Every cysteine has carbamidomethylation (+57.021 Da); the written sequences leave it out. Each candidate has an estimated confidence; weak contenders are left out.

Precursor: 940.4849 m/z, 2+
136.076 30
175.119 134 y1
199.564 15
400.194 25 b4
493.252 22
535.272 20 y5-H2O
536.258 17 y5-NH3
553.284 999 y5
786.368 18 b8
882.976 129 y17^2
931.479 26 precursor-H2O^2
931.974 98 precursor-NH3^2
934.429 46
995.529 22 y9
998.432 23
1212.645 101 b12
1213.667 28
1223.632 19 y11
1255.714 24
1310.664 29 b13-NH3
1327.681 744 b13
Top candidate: DAGRGTVEVTILDPSGHR [very likely, 90%]
Monoisotopic mass: 1878.9548 Da; Taxon: Dreissena polymorpha; Observed mass: 1878.955 Da; Stretches of unproven order: A2-R4, G5-V7, T10-L12, P14-H17

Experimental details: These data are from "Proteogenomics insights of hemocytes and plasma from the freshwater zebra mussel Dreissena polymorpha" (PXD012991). The material is from Dreissena polymorpha. The peptides result from digestion with trypsin. Data acquired on Q Exactive.